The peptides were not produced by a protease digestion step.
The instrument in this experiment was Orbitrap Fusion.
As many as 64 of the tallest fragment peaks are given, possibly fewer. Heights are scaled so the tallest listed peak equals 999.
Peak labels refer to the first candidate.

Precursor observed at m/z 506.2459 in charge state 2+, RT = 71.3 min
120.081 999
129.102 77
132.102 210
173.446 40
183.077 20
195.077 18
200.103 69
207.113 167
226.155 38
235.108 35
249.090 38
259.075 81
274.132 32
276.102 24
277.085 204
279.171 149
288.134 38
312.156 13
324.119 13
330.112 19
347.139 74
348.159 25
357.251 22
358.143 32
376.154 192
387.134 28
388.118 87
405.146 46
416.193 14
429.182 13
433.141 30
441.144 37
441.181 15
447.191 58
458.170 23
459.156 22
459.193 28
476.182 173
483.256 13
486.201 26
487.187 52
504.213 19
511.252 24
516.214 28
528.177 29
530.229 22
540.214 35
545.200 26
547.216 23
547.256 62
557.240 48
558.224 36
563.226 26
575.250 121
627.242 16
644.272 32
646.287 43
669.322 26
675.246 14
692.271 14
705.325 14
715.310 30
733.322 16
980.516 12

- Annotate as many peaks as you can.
  * 120.081 = Imm-F
* 132.102 = y1
* 277.085 = internal M[Oxidation]E
* 376.154 = internal M[Oxidation]EV
* 476.182 = b4
* 207.113 = internal SF-CO
* 279.171 = y2
* 575.250 = b5
* 259.075 = internal M[Oxidation]E-H2O
* 347.139 = b3
* 200.103 = b2
* 547.256 = a5
* 447.191 = internal M[Oxidation]EVA
* 557.240 = b5-H2O
* 405.146 = internal QM[Oxidation]E
* 646.287 = b6
* 249.090 = internal M[Oxidation]E-CO
* 558.224 = b5-NH3
* 235.108 = internal SF
* 358.143 = internal M[Oxidation]EV-H2O
* 715.310 = b7-H2O
* 387.134 = internal QM[Oxidation]E-H2O
* 669.322 = b7-CH4SO
* 511.252 = b5-CH4SO
* 276.102 = internal QM[Oxidation]
* 458.170 = b4-H2O
* 459.156 = b4-NH3
* 183.077 = b2-NH3
* 330.112 = b3-NH3
* 504.213 = internal QM[Oxidation]EV
* 733.322 = b7
* 705.325 = a7

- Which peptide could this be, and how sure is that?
  AQM[Oxidation]EVASFL (confidence 99%)

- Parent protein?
  Cell division cycle protein 20 homolog (CDC20, Q12834), residues 86 to 94.

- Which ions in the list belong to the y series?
  y1 and y2.